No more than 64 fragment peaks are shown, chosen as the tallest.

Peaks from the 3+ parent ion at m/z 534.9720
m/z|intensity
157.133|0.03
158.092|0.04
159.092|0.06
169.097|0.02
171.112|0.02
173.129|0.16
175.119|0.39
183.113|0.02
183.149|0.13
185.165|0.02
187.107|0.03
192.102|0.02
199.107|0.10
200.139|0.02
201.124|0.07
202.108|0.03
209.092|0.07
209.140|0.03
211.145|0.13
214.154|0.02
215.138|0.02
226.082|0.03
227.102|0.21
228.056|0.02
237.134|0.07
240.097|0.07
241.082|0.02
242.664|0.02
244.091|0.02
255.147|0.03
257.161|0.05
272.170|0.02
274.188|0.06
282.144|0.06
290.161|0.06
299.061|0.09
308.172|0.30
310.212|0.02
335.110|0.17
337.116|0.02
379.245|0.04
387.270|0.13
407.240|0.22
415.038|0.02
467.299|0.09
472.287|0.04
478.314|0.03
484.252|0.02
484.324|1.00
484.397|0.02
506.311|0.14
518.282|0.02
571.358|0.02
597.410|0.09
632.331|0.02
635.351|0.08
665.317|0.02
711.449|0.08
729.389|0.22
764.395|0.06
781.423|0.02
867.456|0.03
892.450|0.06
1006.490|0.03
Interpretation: GIHVVEEQNLPLVR
Assignment confidence: confident, 99%
Competing matches: n/a
Modifications: none | Molecular formula: C71H119N21O21 | Precursor mass error: +3.3 ppm | Matched intensity: 64% | Backbone bonds with an ion: 12 of 13 | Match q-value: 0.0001
Peak annotations:
y4	484.324
y1	175.119
b3	308.172
b4	407.240
b5	506.311
y3	387.270
internal-LP-CO	183.149
internal-LP	211.145
y5	597.410
y4-NH3	467.299
y6	711.449
b6	635.351
internal-HV	237.134
y2	274.188
b3-H2O	290.161
b7	764.395
b8	892.450
y2-NH3	257.161
a4	379.245
y1-NH3	158.092
b9	1006.490
a5	478.314
internal-HV-CO	209.140
internal-PLV	310.212
y4²⁺	242.664
b2	171.112

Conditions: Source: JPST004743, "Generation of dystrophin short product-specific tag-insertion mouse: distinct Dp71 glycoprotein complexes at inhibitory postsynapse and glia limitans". Biological source: Mus musculus. Proteins were proteolysed with trypsin. The fragmentation method was HCD, and the measurements were made on Q Exactive.